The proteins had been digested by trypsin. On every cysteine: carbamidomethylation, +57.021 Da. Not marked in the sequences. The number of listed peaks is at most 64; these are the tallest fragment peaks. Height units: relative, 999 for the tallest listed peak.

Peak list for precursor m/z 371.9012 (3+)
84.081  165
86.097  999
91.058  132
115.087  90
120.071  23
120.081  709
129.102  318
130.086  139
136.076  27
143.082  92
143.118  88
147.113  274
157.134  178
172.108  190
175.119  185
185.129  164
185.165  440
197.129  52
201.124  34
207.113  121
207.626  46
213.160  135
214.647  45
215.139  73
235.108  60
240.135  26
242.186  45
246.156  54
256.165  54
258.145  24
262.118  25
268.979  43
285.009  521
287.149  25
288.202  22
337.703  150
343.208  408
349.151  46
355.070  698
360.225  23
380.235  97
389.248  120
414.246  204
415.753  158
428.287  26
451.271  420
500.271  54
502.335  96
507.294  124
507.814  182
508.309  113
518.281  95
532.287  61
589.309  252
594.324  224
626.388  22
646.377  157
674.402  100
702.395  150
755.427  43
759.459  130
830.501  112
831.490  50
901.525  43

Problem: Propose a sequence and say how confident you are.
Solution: VLAALKELEK, secure, 99%

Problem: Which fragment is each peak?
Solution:
ion	m/z
y1	147.113
y4	518.281
y5	646.377
y6	759.459
y6 2+	380.235
y7	830.501
y7 2+	415.753
y8 2+	451.271
y9 2+	507.814
b2	213.160
y1-H2O	129.102
y1-NH3	130.086
y2-H2O	258.145
y4-H2O	500.271
a2	185.165
internal-LAA	256.165
imm K-NH3	84.081
imm L/I	86.097